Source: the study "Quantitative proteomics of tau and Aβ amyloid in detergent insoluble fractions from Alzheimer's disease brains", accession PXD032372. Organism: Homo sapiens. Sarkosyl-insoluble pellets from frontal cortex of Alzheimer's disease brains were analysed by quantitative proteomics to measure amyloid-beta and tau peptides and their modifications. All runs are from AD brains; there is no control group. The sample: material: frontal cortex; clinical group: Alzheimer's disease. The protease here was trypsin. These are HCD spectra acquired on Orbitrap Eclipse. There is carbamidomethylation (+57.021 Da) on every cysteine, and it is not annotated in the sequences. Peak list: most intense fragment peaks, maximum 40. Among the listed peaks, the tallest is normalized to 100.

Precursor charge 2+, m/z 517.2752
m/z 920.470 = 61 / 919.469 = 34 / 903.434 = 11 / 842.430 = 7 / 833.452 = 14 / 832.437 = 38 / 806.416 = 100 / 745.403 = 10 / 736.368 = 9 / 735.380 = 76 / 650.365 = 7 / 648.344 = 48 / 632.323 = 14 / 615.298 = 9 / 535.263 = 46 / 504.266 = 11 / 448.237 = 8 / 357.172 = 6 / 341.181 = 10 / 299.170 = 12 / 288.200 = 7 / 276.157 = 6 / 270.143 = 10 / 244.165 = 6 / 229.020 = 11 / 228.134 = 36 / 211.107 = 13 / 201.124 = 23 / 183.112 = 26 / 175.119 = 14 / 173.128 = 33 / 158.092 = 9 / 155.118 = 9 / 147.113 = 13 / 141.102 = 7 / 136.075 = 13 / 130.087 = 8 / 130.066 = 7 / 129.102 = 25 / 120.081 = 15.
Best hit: LNASLSCLR (99%)
PTMs: only the fixed ones | Theoretical neutral mass: 1032.5386 Da | Cleavages seen: 8 of 8 | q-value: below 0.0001 | Protein match: Kinase suppressor of Ras 2 (KSR2, Q6VAB6) | Protein positions: 144-152 | Neutral mass: 1032.536 Da | Residues whose order the peaks leave open: none
Annotated peaks: 158.09 is y1-NH3, 173.13 is SL-CO internal, 175.12 is y1, 183.11 is SL-H2O internal, 201.12 is SL internal, 211.11 is b2-NH3, 228.13 is b2, 288.20 is y2, 299.17 is b3, 448.24 is y3, 535.26 is y4, 648.34 is y5, 735.38 is y6, 806.42 is y7, 903.43 is y8-NH3, 920.47 is y8